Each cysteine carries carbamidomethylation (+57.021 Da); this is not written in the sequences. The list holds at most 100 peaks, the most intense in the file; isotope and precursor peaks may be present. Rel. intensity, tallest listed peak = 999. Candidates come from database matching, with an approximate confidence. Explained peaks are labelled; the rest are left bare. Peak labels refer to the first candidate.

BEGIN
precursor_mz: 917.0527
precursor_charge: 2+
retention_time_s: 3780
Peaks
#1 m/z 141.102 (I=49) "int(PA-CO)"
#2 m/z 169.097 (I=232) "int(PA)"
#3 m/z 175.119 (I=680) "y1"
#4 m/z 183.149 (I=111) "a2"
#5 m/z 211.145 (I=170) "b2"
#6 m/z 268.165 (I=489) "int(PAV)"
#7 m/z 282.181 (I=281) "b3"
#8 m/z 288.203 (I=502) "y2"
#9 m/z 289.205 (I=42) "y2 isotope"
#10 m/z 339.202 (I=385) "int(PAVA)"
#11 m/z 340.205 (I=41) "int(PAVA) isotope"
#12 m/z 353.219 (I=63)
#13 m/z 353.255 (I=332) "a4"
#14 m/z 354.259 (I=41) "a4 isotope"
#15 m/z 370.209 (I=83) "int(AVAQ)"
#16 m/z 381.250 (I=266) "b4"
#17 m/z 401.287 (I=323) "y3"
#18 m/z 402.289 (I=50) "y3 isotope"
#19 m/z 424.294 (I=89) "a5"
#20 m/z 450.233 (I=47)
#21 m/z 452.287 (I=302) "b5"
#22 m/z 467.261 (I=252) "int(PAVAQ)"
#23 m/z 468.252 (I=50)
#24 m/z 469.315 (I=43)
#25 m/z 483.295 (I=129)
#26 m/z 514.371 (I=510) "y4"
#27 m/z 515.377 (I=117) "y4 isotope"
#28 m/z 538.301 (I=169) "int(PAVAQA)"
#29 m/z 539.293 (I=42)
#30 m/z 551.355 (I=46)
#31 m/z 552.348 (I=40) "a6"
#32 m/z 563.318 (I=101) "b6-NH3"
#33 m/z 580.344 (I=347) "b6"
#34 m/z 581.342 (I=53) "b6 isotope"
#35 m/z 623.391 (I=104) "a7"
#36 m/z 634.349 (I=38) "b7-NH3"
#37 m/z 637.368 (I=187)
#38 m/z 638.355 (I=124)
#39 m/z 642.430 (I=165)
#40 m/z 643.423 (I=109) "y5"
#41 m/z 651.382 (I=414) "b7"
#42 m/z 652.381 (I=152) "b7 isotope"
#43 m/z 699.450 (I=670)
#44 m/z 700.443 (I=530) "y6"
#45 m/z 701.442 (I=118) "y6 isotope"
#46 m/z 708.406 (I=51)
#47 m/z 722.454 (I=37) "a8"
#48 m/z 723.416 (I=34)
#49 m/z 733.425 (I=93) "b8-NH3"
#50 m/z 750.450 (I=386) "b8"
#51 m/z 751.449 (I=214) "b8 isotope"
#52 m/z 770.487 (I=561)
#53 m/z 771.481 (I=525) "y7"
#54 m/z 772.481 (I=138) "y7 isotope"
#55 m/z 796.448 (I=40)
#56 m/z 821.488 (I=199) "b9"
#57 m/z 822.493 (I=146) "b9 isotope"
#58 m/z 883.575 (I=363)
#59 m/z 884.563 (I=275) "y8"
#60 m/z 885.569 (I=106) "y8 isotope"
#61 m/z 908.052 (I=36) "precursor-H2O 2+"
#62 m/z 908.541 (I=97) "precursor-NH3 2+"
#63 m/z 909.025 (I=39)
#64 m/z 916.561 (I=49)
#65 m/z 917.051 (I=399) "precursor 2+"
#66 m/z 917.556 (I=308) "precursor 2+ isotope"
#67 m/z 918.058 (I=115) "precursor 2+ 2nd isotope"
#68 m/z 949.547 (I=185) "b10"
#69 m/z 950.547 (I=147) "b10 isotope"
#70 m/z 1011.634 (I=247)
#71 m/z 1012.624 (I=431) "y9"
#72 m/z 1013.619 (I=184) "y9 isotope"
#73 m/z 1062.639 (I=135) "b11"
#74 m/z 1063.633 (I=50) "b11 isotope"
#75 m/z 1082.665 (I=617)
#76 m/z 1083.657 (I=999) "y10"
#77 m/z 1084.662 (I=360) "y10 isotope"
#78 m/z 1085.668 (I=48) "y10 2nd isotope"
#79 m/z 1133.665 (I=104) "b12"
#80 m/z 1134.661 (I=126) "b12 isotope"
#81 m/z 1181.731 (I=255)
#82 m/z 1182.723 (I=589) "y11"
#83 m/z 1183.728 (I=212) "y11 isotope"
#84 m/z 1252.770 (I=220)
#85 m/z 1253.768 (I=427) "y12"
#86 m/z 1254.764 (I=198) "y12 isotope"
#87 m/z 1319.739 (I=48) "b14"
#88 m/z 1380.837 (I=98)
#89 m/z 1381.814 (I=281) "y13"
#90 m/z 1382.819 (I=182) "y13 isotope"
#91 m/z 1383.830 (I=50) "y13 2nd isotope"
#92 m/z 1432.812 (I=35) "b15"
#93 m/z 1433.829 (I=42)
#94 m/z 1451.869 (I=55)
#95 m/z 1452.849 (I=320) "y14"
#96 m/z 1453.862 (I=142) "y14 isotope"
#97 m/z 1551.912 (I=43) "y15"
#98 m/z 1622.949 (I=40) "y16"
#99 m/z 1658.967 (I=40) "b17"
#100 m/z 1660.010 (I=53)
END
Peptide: LPAVAQAVAQLAGQ(deam)LLIR
Confidence: about even
Other candidates: LPAVAQAVAQ(deam)LAGQLLIR (about even)
Taxon: Homo sapiens

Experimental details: The sample derives from Homo sapiens. Protease used: trypsin. Fragmented using HCD.